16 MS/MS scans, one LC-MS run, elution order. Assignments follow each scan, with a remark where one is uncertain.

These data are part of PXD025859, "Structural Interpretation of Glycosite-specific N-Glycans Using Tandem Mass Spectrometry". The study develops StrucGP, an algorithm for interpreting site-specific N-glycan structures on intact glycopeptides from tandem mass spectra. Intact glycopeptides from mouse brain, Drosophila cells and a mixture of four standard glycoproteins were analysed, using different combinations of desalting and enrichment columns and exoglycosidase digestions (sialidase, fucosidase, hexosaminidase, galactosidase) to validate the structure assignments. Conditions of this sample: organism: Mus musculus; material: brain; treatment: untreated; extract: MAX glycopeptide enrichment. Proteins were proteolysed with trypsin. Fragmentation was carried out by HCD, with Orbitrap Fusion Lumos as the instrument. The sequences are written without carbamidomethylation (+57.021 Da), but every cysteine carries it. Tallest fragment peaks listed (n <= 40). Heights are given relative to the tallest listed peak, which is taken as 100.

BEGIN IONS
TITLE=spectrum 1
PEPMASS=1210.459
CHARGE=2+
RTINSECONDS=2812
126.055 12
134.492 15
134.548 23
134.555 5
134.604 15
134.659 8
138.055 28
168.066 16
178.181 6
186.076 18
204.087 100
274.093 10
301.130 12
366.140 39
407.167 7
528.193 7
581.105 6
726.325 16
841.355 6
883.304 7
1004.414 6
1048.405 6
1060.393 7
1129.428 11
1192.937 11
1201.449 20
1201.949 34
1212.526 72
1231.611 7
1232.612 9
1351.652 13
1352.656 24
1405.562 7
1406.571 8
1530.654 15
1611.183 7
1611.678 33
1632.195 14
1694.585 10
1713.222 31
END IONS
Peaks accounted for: [(726.325, "y6"), (841.355, "y7 +D"), (1004.414, "y8 +Y"), (1060.393, "y18^2+"), (301.130, "b2 +YH"), (883.304, "b7"), (1694.585, "b14"), (1201.449, "parent-H2O^2+"), (1201.949, "parent-NH3^2+")]
Suggested sequence: YHGYSCDCSNTAYDGTFCNK
Probability correct: 90%
Bond coverage: 5 of 19

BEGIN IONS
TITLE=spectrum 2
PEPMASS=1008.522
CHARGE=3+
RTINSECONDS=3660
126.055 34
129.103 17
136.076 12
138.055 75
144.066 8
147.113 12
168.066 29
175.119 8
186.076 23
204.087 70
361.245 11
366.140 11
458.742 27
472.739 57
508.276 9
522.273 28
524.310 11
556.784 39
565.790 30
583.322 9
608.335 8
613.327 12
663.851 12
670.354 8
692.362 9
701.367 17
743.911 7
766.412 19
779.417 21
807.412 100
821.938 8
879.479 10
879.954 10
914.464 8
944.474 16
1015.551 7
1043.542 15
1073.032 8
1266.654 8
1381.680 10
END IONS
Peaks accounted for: [(147.113, "y1 +K"), (361.245, "y3 +TL"), (524.310, "y4 +Y"), (766.412, "y6 +NQ"), (1266.654, "y10"), (1381.680, "y11 +D"), (583.322, "b5"), (670.354, "b6 +S"), (807.412, "b7 +H"), (944.474, "b8 +H"), (472.739, "b8^2+"), (1043.542, "b9 +V"), (522.273, "b9^2+"), (565.790, "b10^2+ +S"), (701.367, "b13^2+ +ITG"), (821.938, "b15^2+ +LQ"), (1073.032, "b19^2+"), (129.103, "y1-H2O"), (556.784, "b10-H2O^2+"), (613.327, "b11-H2O^2+"), (663.851, "b12-H2O^2+"), (692.362, "b13-H2O^2+"), (779.417, "a7"), (1015.551, "a9"), (136.076, "Y immonium")]
Suggested sequence: RPTVESHHVSITGLQDCVQLNQYTLK
Probability correct: 99%
Bond coverage: 14 of 25

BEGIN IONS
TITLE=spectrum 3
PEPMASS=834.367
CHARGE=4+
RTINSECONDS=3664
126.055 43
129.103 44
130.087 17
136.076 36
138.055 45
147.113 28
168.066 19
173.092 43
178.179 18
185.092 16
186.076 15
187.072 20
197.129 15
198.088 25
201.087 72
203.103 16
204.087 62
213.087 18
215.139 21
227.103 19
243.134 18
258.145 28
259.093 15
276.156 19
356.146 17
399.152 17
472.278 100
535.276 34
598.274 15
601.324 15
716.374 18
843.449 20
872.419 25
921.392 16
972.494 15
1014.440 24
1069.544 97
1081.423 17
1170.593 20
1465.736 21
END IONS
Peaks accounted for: [(147.113, "y1 +K"), (276.156, "y2 +E"), (472.278, "y4 +PV"), (601.324, "y5 +E"), (843.449, "y7 +EL"), (972.494, "y8 +E"), (1069.544, "y9 +P"), (535.276, "y9^2+"), (1170.593, "y10 +T"), (129.103, "y1-H2O"), (130.087, "y1-NH3"), (258.145, "y2-H2O"), (198.088, "b3-H2O"), (356.146, "int PEE"), (399.152, "int PDEG"), (598.274, "int PEELE")]
Suggested sequence: GSAESPDEGITTTEGEGECEQTPEELEPVEK
Probability correct: 90%
Bond coverage: 8 of 30

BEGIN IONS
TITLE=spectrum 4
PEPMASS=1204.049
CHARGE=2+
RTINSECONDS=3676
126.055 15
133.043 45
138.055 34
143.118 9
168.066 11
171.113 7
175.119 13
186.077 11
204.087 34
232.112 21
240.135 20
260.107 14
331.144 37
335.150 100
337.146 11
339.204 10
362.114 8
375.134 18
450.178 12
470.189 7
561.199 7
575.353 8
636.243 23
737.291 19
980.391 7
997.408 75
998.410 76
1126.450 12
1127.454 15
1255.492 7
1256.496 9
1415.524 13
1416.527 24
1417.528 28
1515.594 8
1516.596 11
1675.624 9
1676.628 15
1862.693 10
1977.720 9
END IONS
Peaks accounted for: [(175.119, "y1 +R"), (575.353, "y5"), (362.114, "b3 +NSC"), (133.043, "C(cam) immonium")]
Suggested sequence: NSCIVCNMGHSNTEIDVTSLR
Probability correct: 60%
Probably mixed in: GLCVDGECVCEEPYTGEDCR, charge 2, m/z 1202.97; its peaks: b2 171.113, b3 331.144, y2 335.150, y3 450.178, y5 636.243, y6 737.291, y8 997.408, y9 1126.450, y10 1255.492, y11 1415.524

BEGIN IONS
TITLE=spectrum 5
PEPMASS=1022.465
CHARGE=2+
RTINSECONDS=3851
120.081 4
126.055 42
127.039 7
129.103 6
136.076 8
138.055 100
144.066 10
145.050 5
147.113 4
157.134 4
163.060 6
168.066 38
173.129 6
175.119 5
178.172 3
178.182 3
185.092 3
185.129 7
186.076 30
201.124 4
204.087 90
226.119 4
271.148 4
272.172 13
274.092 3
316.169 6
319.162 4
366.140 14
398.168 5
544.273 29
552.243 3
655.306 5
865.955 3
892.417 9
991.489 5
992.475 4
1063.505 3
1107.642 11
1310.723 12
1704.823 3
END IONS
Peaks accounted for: [(147.113, "y1 +K"), (319.162, "y3 +GD"), (544.273, "y5 +PQ"), (892.417, "y8 +GYQ"), (991.489, "y9 +V"), (185.129, "b2 +AL"), (316.169, "b3 +M"), (129.103, "y1-H2O"), (655.306, "y6-NH3"), (157.134, "a2"), (136.076, "Y immonium")]
Suggested sequence: ALMMESGTTMVGYQPQGDK
Probability correct: 90%
Bond coverage: 7 of 18

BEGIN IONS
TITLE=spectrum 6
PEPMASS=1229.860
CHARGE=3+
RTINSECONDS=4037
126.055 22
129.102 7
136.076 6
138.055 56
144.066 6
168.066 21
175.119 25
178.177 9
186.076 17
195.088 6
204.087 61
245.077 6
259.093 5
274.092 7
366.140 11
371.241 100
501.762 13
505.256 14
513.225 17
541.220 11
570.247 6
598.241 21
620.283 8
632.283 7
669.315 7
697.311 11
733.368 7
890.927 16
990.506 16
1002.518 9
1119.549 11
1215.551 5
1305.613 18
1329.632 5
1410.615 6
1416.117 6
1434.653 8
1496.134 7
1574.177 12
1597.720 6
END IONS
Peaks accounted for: [(175.119, "y1 +R"), (371.241, "y3 +PV"), (1002.518, "y8"), (501.762, "y8^2+"), (890.927, "y15^2+"), (1416.117, "y24^2+"), (1496.134, "y25^2+ +C"), (1574.177, "y27^2+ +GV"), (541.220, "b5"), (598.241, "b6 +G"), (697.311, "b7 +V"), (1329.632, "y12-NH3"), (513.225, "a5"), (570.247, "a6"), (669.315, "a7")]
Suggested sequence: VCSGHGVCSNEATCICDFTWAGTDCSIRDPVR
Probability correct: 90%
Bond coverage: 8 of 31

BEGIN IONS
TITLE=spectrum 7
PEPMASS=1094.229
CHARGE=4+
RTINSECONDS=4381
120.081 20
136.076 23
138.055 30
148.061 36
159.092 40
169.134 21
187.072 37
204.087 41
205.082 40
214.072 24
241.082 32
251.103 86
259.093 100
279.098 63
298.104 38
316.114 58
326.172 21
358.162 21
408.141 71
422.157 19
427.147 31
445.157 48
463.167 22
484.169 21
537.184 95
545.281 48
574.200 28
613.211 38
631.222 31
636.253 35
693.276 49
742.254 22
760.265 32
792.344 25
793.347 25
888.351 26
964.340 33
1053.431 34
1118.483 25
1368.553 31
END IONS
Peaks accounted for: [(545.281, "y6"), (1118.483, "y11"), (1053.431, "b8"), (1368.553, "b10 +WE"), (888.351, "b7-H2O"), (120.081, "F immonium"), (136.076, "Y immonium"), (159.092, "W immonium")]
Suggested sequence: HYCACLTFWEPVESTQEVVCTDNATEKEEEADGGGQAR
Probability correct: 60%

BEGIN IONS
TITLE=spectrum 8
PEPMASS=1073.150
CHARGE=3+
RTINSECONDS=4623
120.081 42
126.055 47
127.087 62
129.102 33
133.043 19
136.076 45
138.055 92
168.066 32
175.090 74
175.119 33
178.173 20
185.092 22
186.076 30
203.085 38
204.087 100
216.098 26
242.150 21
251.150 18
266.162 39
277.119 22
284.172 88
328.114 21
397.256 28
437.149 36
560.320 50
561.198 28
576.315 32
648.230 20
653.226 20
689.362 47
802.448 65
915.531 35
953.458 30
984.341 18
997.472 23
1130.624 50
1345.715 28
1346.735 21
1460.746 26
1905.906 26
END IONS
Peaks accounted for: [(284.172, "y2 +HK"), (397.256, "y3 +I"), (560.320, "y4 +Y"), (689.362, "y5 +E"), (802.448, "y6 +L"), (915.531, "y7 +I"), (1130.624, "y9 +SQ"), (1345.715, "y11 +SQ"), (1460.746, "y12 +D"), (1905.906, "y16"), (953.458, "y16^2+"), (203.085, "b2 +AM"), (984.341, "b8"), (129.102, "y1-H2O"), (266.162, "y2-H2O"), (175.090, "a2"), (185.092, "int SP"), (216.098, "int QS"), (242.150, "int IQ"), (251.150, "int IH"), (277.119, "int FE"), (437.149, "int CFE"), (561.198, "int PSCTD"), (648.230, "int PSCTDS"), (120.081, "F immonium"), (133.043, "C(cam) immonium"), (136.076, "Y immonium")]
Suggested sequence: AMEDTCFEIQSPSCTDSQSQILEYIHK
Probability correct: 90%
Bond coverage: 12 of 26

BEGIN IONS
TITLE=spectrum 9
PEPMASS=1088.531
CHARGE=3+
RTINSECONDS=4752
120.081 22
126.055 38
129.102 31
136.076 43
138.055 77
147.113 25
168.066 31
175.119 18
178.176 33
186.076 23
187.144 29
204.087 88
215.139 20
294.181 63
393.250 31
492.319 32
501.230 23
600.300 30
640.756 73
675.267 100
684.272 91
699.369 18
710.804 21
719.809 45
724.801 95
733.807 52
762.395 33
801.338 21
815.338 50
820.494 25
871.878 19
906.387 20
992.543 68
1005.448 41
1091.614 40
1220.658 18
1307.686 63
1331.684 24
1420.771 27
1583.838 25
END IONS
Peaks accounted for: [(147.113, "y1 +K"), (294.181, "y2 +F"), (393.250, "y3 +V"), (492.319, "y4 +V"), (820.494, "y7 +TQV"), (992.543, "y9 +GD"), (1091.614, "y10 +V"), (1220.658, "y11 +E"), (1307.686, "y12 +S"), (1420.771, "y13 +L"), (1583.838, "y14 +Y"), (215.139, "b2 +LT"), (129.102, "y1-H2O"), (187.144, "a2"), (120.081, "F immonium"), (136.076, "Y immonium")]
Suggested sequence: LTPPVQEEMGHCDSVYLSEVGDTQVVVFK
Probability correct: 90%
Bond coverage: 12 of 28

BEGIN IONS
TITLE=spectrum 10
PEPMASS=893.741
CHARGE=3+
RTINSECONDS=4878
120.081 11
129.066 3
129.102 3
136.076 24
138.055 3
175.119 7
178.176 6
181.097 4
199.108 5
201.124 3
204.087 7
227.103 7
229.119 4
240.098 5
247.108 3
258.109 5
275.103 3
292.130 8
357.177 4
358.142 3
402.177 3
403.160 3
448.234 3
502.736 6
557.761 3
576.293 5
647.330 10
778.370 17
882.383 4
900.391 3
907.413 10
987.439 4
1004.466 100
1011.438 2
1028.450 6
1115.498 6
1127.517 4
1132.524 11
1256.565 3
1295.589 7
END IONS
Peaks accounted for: [(175.119, "y1 +R"), (448.234, "y3 +CL"), (576.293, "y4 +Q"), (647.330, "y5 +A"), (778.370, "y6 +M"), (907.413, "y7 +E"), (1004.466, "y8 +P"), (502.736, "y8^2+"), (1132.524, "y9 +Q"), (1295.589, "y10 +Y"), (900.391, "b8"), (1028.450, "b9 +Q"), (1127.517, "b10 +V"), (1256.565, "b11 +E"), (987.439, "y8-NH3"), (1115.498, "y9-NH3"), (557.761, "y9-H2O^2+"), (882.383, "b8-H2O"), (199.108, "int PE-CO"), (201.124, "int VE-CO"), (227.103, "int PE"), (229.119, "int VE"), (240.098, "int EQ-H2O"), (258.109, "int EQ"), (292.130, "int QY"), (357.177, "int QVE"), (358.142, "int PEM"), (120.081, "F immonium"), (136.076, "Y immonium")]
Suggested sequence: FGFSSCTLQVEQYQPEMAQCLR
Probability correct: 99%
Bond coverage: 13 of 21

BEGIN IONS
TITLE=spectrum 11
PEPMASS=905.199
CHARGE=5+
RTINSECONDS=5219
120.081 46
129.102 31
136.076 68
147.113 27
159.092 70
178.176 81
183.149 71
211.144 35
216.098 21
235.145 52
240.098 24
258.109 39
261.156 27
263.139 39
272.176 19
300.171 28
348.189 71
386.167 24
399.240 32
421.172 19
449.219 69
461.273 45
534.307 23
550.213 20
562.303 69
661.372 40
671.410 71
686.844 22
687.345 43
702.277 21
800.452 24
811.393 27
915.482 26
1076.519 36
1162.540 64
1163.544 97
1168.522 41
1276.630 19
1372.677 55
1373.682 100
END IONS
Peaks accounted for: [(147.113, "y1 +K"), (129.102, "y1-H2O"), (300.171, "b3-H2O"), (120.081, "F immonium"), (136.076, "Y immonium")]
Suggested sequence: FVAISDLYEPIDDGSESQVFCSCSYDATTHFETTCNDIK
Probability correct: 60%
Probably mixed in: YVWLVYEQEQPLSCDEPILSNK, charge 3, m/z 904.11; its peaks: y2 261.156, b2 263.139, y3 348.189, b3 449.219, y4 461.273, b4 562.303, b5 661.372, y6 671.410, y7 800.452, y8 915.482, y10 1162.540, y12 1372.677

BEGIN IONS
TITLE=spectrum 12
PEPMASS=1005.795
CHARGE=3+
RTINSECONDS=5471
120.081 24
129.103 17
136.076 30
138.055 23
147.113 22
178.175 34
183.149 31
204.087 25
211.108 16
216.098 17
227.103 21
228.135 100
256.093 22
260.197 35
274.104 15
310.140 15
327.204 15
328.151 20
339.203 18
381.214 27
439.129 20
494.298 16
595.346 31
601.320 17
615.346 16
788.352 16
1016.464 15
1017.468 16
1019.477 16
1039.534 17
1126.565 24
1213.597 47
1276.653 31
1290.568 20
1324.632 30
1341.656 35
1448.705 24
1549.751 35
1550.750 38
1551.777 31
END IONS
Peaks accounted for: [(147.113, "y1 +K"), (381.214, "y3 +SF"), (494.298, "y4 +L"), (595.346, "y5 +T"), (1039.534, "y9"), (1126.565, "y10 +S"), (1213.597, "y11 +S"), (1341.656, "y12 +Q"), (274.104, "b3 +GSE"), (129.103, "y1-H2O"), (1324.632, "y12-NH3"), (256.093, "b3-H2O"), (339.203, "int PIQ"), (439.129, "int CYD"), (120.081, "F immonium"), (136.076, "Y immonium")]
Suggested sequence: GSEYFCYDLSQNPIQSSSDEITLSFK
Probability correct: 90%
Bond coverage: 9 of 25

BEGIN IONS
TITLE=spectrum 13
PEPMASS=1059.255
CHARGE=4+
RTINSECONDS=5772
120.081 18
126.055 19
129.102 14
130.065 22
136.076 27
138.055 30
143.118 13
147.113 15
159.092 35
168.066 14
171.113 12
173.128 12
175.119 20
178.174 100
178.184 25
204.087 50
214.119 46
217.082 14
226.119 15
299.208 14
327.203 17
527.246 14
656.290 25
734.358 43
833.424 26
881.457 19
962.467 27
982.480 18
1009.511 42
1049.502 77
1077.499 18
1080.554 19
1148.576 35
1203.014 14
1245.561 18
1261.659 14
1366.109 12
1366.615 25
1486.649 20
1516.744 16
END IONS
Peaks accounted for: [(147.113, "y1 +K"), (734.358, "y6"), (833.424, "y7 +V"), (962.467, "y8 +E"), (1049.502, "y9 +S"), (1148.576, "y10 +V"), (1261.659, "y11 +L"), (214.119, "b3 +AAA"), (327.203, "b4 +L"), (982.480, "b10"), (1366.109, "b25^2+"), (129.102, "y1-H2O"), (299.208, "a4"), (527.246, "int PTQEA"), (656.290, "int PTQEAE"), (159.092, "W immonium"), (1366.615, "b25^2+ isotope")]
Suggested sequence: AAALPTQEAEPQEEAEVVHEDNEWGIELVSEVSEEELK
Probability correct: 90%
Bond coverage: 11 of 37
Probably mixed in: ESTFGYVHGVSGPVVTACDMAGAAMYELVR, charge 3, m/z 1058.83; its peaks: y1 175.119, b2 217.082, y7 881.457, y9 1009.511, b10 1077.499, y10 1080.554, y13 1486.649, b15 1516.744

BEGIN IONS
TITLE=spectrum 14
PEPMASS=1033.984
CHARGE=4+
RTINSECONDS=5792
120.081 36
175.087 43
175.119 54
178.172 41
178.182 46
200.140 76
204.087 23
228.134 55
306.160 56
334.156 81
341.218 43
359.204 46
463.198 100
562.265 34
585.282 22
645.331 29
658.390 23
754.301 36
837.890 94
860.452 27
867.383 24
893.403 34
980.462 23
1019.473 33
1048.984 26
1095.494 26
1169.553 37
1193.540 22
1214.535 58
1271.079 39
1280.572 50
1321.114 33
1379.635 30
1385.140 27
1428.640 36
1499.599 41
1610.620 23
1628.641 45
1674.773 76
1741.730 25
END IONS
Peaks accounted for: [(175.119, "y1 +R"), (359.204, "y3 +PS"), (645.331, "y6 +GTQ"), (1019.473, "y10"), (1193.540, "y12 +SS"), (1280.572, "y13 +S"), (1379.635, "y14 +V"), (120.081, "F immonium")]
Suggested sequence: MYTDIQEPMLNAAQEQFGGNPFASLVSSSSSAEGTQPSR
Probability correct: 60%
Probably mixed in: FWEVISDEHGIDPTGSYHGDSDLQLER, charge 3, m/z 1034.81; its peaks: b2 334.156, b3 463.198, b4 562.265, y5 658.390, y7 860.452, y10 1169.553, b12 1428.640, y15 1674.773

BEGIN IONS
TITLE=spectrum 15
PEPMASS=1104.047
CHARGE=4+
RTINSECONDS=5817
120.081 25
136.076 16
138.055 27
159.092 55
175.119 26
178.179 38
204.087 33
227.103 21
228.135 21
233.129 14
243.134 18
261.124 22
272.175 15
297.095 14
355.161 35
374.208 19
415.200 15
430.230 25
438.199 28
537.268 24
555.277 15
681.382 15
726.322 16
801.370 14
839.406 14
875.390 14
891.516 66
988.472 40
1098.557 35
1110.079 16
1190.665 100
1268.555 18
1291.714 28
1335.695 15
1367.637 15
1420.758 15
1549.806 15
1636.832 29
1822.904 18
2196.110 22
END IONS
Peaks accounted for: [(175.119, "y1 +R"), (681.382, "y6"), (891.516, "y8 +PI"), (1190.665, "y11 +PTT"), (1291.714, "y12 +T"), (1420.758, "y13 +E"), (1549.806, "y14 +E"), (1636.832, "y15 +S"), (1822.904, "y16 +W"), (2196.110, "y19 +PYL"), (1098.557, "y19^2+"), (228.135, "b2 +VQ"), (875.390, "b8"), (988.472, "b9 +I"), (227.103, "int PE"), (233.129, "int PY-CO"), (261.124, "int PY"), (355.161, "int PEQ"), (374.208, "int PYL"), (415.200, "int WLD"), (555.277, "int PEQTV"), (120.081, "F immonium"), (136.076, "Y immonium"), (159.092, "W immonium")]
Suggested sequence: VQADEQFGIWLDSSSPEQTVPYLWSEETPTTPIGQAIHR
Probability correct: 90%
Bond coverage: 13 of 38

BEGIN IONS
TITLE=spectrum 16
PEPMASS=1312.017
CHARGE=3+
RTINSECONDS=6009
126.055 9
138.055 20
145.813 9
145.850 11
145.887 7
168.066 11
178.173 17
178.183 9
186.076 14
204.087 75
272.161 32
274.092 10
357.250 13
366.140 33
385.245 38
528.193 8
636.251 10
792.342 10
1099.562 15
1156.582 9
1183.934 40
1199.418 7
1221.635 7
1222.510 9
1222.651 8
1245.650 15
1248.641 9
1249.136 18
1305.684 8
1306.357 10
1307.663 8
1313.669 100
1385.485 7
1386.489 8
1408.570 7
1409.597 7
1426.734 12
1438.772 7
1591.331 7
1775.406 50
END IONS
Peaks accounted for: [(1099.562, "y20^2+"), (1156.582, "y21^2+ +N"), (1248.641, "y23^2+ +AL"), (1775.406, "y33^2+"), (1221.635, "y34^3+ +I"), (272.161, "b3 +TVA"), (385.245, "b4 +I"), (1438.772, "b14"), (1307.663, "b13-H2O"), (357.250, "a4"), (1306.357, "parent-NH3^3+"), (1249.136, "y23^2+ isotope")]
Suggested sequence: TVAIPSGESQINQIALNPTGTFLYAASGNAVRMWDLK
Probability correct: 60%